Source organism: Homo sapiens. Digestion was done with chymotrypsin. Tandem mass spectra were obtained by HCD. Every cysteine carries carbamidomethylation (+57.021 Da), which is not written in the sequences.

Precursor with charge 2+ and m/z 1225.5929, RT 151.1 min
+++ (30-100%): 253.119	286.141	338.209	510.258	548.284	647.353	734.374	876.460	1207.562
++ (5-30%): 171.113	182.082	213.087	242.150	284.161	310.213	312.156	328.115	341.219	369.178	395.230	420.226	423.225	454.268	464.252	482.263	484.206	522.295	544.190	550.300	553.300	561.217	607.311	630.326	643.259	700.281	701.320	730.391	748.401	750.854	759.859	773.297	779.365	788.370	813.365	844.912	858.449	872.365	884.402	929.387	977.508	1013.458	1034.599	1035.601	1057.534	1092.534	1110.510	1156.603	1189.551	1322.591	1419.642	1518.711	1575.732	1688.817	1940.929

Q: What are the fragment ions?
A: 182.08 -> y(1) | 253.12 -> y(2) | 423.23 -> y(4) | 522.30 -> y(5) | 734.37 -> y(7) | 1940.93 -> y(18) | 338.21 -> b(3) | 395.23 -> b(4) | 510.26 -> b(5) | 607.31 -> b(6) | 1057.53 -> b(10) | 1156.60 -> b(11) | 310.21 -> a(3) | 482.26 -> a(5) | 242.15 -> internal GLA | 286.14 -> internal LGD | 312.16 -> internal PDV | 328.12 -> internal DDP | 341.22 -> internal VGLA | 369.18 -> internal PDVG | 420.23 -> internal PPPQ | 548.28 -> internal PPPQQ | 550.30 -> internal PPQQV | 553.30 -> internal PDVGLA | 647.35 -> internal PPPQQV

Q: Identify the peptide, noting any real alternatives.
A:
1. (-17.03)-QLLGDPPPQQVTQTDDPDVGLAY, probability 99%

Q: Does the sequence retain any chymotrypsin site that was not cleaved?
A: Uncut after L2, L3 and L21; total 3.

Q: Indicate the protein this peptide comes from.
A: Collagen alpha-1(XVIII) chain (COL18A1, P39060), residues 461 to 483.

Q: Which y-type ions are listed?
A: y1, y2, y4, y5, y7 and y18.